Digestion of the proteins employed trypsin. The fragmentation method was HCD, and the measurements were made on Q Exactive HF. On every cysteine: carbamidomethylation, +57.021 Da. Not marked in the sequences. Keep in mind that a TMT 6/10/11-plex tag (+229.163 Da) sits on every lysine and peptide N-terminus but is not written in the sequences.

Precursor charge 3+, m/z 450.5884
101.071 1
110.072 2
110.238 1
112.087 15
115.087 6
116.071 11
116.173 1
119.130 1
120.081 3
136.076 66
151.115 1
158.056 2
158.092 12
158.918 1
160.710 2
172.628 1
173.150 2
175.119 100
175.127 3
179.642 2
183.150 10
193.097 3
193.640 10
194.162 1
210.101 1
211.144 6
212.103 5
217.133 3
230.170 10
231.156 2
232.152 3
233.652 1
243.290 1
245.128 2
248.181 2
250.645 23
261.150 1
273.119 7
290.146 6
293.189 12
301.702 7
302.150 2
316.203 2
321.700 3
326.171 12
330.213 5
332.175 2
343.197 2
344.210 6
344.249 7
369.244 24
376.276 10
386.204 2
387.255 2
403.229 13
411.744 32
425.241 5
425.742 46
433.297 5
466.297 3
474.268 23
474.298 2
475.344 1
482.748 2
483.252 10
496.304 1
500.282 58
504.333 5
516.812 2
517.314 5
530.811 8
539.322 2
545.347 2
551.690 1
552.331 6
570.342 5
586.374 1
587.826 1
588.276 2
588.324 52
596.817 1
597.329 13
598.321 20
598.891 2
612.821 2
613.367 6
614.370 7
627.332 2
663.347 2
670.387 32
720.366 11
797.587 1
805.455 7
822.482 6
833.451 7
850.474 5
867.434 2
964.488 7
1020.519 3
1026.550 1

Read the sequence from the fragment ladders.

The neutral mass is 1348.743 Da for the 3+ precursor at m/z 450.5884.

y series (read from the C-terminus; start 19.018, water plus a proton):
y1 175.119: +156.101 = R
y2 290.146: +115.027 = D
y3 403.229: +113.083 = L/I
y4 500.282: +97.053 = P
y5 663.347: +163.065 = Y
y6 720.366: +57.019 = G
y7 867.434: +147.068 = F
y8 964.488: +97.054 = P
What remains between the final y ion and the whole peptide (MH+)? 385.26 = R with the terminal +229.16

Record: peptide RPFGYPLDR, matched; mass 1348.745 Da, calculated. The ladders do not distinguish L from I.

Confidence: 0.99
Ions assigned: 175.119 = y1; 290.146 = y2; 403.229 = y3; 500.282 = y4; 250.645 = y4(2+); 663.347 = y5; 332.175 = y5(2+); 720.366 = y6; 867.434 = y7; 964.488 = y8; 482.748 = y8(2+); 193.640 = b1(2+); 344.210 = b4(2+); 850.474 = b5; 425.742 = b5(2+); 474.268 = b6(2+); 530.811 = b7(2+); 588.324 = b8(2+); 158.092 = y1-NH3; 273.119 = y2-NH3; 386.204 = y3-NH3; 483.252 = y4-NH3; 466.297 = b2-NH3; 233.652 = b2-NH3(2+); 613.367 = b3-NH3; 670.387 = b4-NH3; 833.451 = b5-NH3; 822.482 = a5; 183.150 = int PL-CO; 211.144 = int PL; 217.133 = int PF-CO; 245.128 = int PF; 302.150 = int PFG; 326.171 = int PLD; 112.087 = Imm-R-NH3; 120.081 = Imm-F; 136.076 = Imm-Y; 230.170 = cleaved tag